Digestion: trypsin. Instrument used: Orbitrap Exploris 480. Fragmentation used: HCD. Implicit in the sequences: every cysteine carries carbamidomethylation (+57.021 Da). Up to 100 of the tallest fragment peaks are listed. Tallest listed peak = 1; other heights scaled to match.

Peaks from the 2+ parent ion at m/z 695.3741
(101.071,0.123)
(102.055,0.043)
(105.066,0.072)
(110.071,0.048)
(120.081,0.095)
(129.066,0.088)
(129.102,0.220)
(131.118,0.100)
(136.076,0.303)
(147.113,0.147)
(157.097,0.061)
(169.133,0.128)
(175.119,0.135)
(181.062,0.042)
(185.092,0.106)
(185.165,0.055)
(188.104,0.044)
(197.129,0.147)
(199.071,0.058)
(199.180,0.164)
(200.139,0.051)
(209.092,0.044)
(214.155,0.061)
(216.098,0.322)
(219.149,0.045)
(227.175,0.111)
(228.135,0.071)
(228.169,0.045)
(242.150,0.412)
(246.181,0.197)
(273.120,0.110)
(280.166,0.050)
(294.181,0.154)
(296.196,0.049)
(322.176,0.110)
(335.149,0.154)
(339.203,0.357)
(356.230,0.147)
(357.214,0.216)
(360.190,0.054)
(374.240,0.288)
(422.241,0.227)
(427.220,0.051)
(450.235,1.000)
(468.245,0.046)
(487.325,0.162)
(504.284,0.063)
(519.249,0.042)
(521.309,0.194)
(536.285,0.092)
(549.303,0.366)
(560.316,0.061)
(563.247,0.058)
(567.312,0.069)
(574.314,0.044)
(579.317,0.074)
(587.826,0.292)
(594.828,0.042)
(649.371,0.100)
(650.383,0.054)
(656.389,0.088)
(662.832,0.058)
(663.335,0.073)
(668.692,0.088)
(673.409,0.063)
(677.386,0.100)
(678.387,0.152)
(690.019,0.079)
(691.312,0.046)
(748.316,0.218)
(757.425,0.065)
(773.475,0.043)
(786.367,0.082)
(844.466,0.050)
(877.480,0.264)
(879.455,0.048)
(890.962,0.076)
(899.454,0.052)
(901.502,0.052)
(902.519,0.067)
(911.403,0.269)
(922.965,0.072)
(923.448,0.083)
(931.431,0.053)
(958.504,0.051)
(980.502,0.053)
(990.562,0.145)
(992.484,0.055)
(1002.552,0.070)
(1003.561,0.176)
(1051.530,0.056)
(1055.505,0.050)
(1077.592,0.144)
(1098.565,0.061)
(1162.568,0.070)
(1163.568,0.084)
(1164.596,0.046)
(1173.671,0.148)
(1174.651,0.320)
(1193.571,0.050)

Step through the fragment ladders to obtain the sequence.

The precursor at m/z 695.3741 with charge 2+ has a neutral mass of 1388.734 Da.

Reading from the C-terminal end, the y series starts at water plus a proton (19.018):
y1 147.113: +128.095 = K
y2 294.181: +147.068 = F
y3 422.241: +128.060 = Q
y4 536.285: +114.044 = N
y5 649.371: +113.086 = L/I
y7 877.480: +228.109 = a gap consistent with D + L/I, or E + V, or M + P
y8 990.562: +113.082 = L/I
y9 1077.592: +87.030 = S
y10 1174.651: +97.059 = P
Delta (MH+ - last y): 215.09 = a gap consistent with N + T, or Q + S

Combined: <215.09>PSL<228.109>LNQFK. These steps give only the mass of each gap. Leu and Ile weigh the same, so both are written L.

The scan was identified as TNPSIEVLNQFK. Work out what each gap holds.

Gap 215.09 -> TN (215.091)
Gap 228.109 -> EV (228.111)
Calculated mass 1388.730 Da; observed 1388.734 Da.

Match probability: 0.99
Labelled peaks: immonium Q at 101.07 | immonium E at 102.06 | immonium F at 120.08 | y1-H2O at 129.10 | y1 at 147.11 | a2 at 188.10 | b2-NH3 at 199.07 | b2 at 216.10 | y2 at 294.18 | y3 at 422.24 | int(PSIE) at 427.22 | y4 at 536.29 | y10-NH3++ at 579.32 | y10++ at 587.83 | y5 at 649.37 | y7 at 877.48 | y8 at 990.56 | y9 at 1077.59 | y10 at 1174.65